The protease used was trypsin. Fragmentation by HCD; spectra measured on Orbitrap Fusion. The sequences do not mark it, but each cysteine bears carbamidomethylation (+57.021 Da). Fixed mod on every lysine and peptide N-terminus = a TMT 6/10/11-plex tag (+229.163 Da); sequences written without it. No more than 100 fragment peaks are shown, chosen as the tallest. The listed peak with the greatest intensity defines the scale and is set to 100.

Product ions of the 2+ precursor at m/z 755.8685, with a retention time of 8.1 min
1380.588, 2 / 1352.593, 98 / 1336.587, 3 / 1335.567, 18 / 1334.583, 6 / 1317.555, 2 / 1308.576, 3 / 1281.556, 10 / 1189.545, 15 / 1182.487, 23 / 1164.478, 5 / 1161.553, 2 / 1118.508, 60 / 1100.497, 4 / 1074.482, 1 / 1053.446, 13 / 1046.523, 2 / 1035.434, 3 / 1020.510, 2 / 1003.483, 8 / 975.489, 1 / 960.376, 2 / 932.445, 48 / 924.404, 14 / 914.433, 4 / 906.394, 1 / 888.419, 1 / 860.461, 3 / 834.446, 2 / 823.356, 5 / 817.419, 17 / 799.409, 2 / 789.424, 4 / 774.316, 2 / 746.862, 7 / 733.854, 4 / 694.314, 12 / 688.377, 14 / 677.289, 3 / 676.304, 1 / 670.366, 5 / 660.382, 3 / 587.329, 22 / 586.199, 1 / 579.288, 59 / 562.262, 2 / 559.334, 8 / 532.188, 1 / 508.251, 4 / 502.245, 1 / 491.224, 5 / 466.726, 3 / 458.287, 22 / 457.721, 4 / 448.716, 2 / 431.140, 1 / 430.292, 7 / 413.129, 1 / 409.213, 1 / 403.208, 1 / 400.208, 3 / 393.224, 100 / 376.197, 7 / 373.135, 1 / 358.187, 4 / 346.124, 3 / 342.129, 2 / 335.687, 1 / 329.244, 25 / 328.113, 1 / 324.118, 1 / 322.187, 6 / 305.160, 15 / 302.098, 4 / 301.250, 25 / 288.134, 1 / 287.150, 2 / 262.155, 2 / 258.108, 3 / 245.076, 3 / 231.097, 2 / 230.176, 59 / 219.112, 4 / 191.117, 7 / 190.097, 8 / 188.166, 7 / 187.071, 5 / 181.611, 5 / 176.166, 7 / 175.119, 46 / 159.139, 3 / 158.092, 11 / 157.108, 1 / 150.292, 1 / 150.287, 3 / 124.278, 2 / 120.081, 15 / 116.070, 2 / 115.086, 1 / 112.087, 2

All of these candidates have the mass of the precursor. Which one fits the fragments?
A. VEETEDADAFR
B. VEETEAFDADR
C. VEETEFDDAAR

Candidate A. Compare the matched b and y ions: 20 for A, 12 for B and 12 for C.

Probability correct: 0.99
Peak annotations: imm R-NH3 112.09; imm F 120.08; y1-H2O 157.11; y1-NH3 158.09; y1 175.12; int. DA 187.07; int. AF-CO 191.12; int. AF 219.11; int. ET 231.10; int. ED 245.08; int. ADA 258.11; a1 301.25; int. DAD 302.10; y2-NH3 305.16; y2 322.19; int. TED-H2O 328.11; b1 329.24; int. TED 346.12; int. DADA 373.14; y3-NH3 376.20; y3 393.22; a2 430.29; int. EDAD 431.14; b2 458.29; y4-NH3 491.22; y4 508.25; a3 559.33; y5-NH3 562.26; y5 579.29; b3 587.33; b4-H2O 670.37; y6-H2O 676.30; y6-NH3 677.29; b4 688.38; y6 694.31; precursor-H2O²⁺ 746.86; a5 789.42; b5-H2O 799.41; b5 817.42; y7 823.36; y8-H2O 906.39; b6-H2O 914.43; y8 924.40; b6 932.45; b7 1003.48; y9-H2O 1035.43; y9 1053.45; b8-H2O 1100.50; b8 1118.51; a9 1161.55; y10-H2O 1164.48; y10 1182.49; b9 1189.55; b10 1336.59